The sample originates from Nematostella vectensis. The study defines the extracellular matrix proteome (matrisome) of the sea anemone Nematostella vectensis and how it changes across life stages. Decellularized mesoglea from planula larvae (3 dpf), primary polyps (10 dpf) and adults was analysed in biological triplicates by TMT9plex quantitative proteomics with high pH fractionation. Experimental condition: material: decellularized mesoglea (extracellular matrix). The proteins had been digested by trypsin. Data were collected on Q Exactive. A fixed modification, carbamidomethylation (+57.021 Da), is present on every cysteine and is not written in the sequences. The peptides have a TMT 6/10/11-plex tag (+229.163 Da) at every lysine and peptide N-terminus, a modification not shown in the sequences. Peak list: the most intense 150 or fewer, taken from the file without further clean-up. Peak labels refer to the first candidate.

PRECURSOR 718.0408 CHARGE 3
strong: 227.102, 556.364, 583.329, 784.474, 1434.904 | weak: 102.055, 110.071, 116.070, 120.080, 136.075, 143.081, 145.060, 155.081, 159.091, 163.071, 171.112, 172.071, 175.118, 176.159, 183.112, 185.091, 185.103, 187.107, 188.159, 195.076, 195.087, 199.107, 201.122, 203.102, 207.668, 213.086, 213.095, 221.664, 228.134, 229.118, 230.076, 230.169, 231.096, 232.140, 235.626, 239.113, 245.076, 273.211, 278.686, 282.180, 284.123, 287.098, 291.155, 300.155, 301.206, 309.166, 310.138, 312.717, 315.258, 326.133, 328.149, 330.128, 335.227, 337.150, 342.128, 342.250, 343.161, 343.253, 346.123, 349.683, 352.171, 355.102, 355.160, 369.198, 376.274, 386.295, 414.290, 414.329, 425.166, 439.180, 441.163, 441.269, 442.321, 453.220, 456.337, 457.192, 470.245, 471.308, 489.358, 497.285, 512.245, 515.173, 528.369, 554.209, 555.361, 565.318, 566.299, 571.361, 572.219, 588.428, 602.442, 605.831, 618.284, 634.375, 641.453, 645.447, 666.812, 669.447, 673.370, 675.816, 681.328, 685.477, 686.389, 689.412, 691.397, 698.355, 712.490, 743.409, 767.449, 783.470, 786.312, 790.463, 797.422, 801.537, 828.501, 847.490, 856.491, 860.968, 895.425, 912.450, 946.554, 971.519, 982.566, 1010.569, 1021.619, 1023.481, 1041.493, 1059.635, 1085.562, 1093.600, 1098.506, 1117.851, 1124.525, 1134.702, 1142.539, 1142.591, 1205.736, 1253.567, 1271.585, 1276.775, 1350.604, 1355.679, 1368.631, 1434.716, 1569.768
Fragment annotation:
mz,ion
784.474,b5
556.364,b3
583.329,y5
227.102,int. PE
343.253,b1
1142.539,y10
698.355,y6
912.450,y8
230.169,whole tag
199.107,int. PE-28
442.321,b2
797.422,y7
470.245,y4
669.447,b4
1041.493,y9
1368.631,y12
310.138,int. PET-18
369.198,y3
175.118,y1
232.140,y2
315.258,a1
1010.569,b7
110.071,imm(H)
328.149,int. PET
572.219,int. PETED
346.123,int. TED
1271.585,y11
229.118,int. LD
213.086,int. DP
231.096,int. ET
102.055,imm(E)
352.171,y3-17
641.453,a4
203.102,int. ET-28
681.328,y6-17
1253.567,y11-18
185.091,int. DP-28
1023.481,y9-18
675.816,y12-18^2
528.369,a3
201.122,int. LD-28
245.076,int. ED
767.449,b5-17
453.220,y4-17
195.087,int. HG
1355.679,b10
228.134,int. NL
185.103,y3^2
895.425,y8-17
239.113,int. TH
330.128,int. DVD
235.626,y4^2
342.128,int. DPE
1124.525,y10-18
457.192,int. PETE
1093.600,b8-18
566.299,y5-17
512.245,y9-18^2
565.318,y5-18
349.683,y6^2
414.329,a2
343.161,int. NLD
1569.768,b12
Sequence: IVNLDPETEDVDLTHGR (confident)
Modified residues: only the fixed ones | Error: -0.2 ppm | Explained intensity: 70% | Cleavages seen: 16 of 16 | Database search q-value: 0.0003 | From protein: Protein phosphatase 1 regulatory subunit 7 (NEMVEDRAFT_v1g181969, A7RU20) | Location: 22-38 | Taxon: Nematostella vectensis | Residues the ladder does not order: none